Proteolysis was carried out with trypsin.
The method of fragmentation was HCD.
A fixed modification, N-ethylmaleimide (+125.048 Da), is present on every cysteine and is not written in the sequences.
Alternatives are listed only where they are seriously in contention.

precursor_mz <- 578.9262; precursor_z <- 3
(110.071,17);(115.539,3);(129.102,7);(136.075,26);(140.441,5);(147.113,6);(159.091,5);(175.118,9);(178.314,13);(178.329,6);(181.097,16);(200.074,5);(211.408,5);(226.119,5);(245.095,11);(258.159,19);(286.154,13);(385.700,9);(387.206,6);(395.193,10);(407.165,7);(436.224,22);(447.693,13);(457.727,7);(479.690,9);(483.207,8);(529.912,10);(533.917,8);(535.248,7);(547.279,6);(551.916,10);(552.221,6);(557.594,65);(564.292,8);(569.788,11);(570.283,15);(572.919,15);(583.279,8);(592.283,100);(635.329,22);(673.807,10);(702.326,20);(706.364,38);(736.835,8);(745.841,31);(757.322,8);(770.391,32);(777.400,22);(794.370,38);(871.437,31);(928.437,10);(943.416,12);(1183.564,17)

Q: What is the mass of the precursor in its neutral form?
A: The calculation (m/z − 1.00728) × 3 returns 1733.757 Da.

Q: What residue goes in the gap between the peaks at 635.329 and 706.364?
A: The separation is 71.035, consistent with alanine (A) at residue mass 71.037.

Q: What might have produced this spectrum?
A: M(ox)PSGYPGDHAAAQGFGR
Confidence in the match: secure

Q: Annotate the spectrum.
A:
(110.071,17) [Imm-H];(115.539,3) [unknown];(129.102,7) [unknown];(136.075,26) [Imm-Y];(140.441,5) [unknown];(147.113,6) [unknown];(159.091,5) [unknown];(175.118,9) [y1];(178.314,13) [unknown];(178.329,6) [unknown];(181.097,16) [b2-CH4SO];(200.074,5) [unknown];(211.408,5) [unknown];(226.119,5) [unknown];(245.095,11) [b2];(258.159,19) [unknown];(286.154,13) [unknown];(385.700,9) [unknown];(387.206,6) [unknown];(395.193,10) [unknown];(407.165,7) [internal PGDH];(436.224,22) [y4];(447.693,13) [unknown];(457.727,7) [y9 2+];(479.690,9) [b9 2+];(483.207,8) [unknown];(529.912,10) [y16 3+];(533.917,8) [unknown];(535.248,7) [y11-NH3 2+];(547.279,6) [unknown];(551.916,10) [unknown];(552.221,6) [b5];(557.594,65) [parent-CH4SO 3+];(564.292,8) [y5];(569.788,11) [unknown];(570.283,15) [unknown];(572.919,15) [parent-H2O 3+];(583.279,8) [y12-H2O 2+];(592.283,100) [y12 2+];(635.329,22) [y6];(673.807,10) [y13 2+];(702.326,20) [y14 2+];(706.364,38) [y7];(736.835,8) [y15-H2O 2+];(745.841,31) [y15 2+];(757.322,8) [unknown];(770.391,32) [unknown];(777.400,22) [y8];(794.370,38) [y16 2+];(871.437,31) [unknown];(928.437,10) [unknown];(943.416,12) [unknown];(1183.564,17) [y12]